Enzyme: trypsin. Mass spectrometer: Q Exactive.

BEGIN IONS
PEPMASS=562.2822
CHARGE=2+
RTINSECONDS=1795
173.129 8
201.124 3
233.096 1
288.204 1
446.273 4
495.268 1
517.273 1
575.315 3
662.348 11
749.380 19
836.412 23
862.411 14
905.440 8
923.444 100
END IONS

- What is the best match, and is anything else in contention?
  SLSSSSEAVTR
Conf.: 0.99

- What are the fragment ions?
  173.13 -> a2 | 201.12 -> b2 | 446.27 -> y4 | 575.32 -> y5 | 662.35 -> y6 | 749.38 -> y7 | 836.41 -> y8 | 905.44 -> y9-H2O | 923.44 -> y9

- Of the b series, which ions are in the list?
  b2.

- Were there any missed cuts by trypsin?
  Missed cleavages: none.

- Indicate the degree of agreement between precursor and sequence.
  Error in ppm: -1.6 (calculated m/z 562.2831).